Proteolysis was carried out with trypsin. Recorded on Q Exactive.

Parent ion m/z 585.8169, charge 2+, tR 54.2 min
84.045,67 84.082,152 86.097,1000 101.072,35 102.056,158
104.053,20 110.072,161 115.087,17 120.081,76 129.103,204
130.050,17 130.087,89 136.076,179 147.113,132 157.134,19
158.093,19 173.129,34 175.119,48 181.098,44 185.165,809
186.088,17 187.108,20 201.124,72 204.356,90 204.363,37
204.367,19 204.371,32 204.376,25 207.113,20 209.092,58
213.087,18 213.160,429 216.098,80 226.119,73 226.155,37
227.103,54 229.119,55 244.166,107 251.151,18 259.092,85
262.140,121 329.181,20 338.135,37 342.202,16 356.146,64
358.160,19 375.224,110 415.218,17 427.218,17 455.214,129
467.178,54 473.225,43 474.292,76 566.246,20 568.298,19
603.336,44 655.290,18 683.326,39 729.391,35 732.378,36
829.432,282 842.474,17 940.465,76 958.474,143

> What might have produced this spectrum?
IVEPEEVIDK
Assignment confidence: secure, 99%

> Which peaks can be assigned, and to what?
84.045 E-H2O immonium; 84.082 K-NH3 immonium; 86.097 L/I immonium; 102.056 E immonium; 129.103 y1-H2O; 130.087 y1-NH3; 147.113 y1; 185.165 a2; 201.124 int(VE-CO); 209.092 int(EP-H2O); 213.160 b2; 227.103 int(EP); 229.119 int(VE); 259.092 int(EE); 262.140 y2; 338.135 int(EPE-H2O); 342.202 b3; 356.146 int(EPE); 358.160 int(EEV); 375.224 y3; 415.218 y7^2; 455.214 int(VEPE); 474.292 y4; 568.298 b5; 603.336 y5; 683.326 int(PEEVID); 732.378 y6; 829.432 y7; 940.465 y8-H2O; 958.474 y8

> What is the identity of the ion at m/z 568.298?
The signal at m/z 568.298 corresponds to b5, namely the first 5 residues (IVEPE), charge 1+.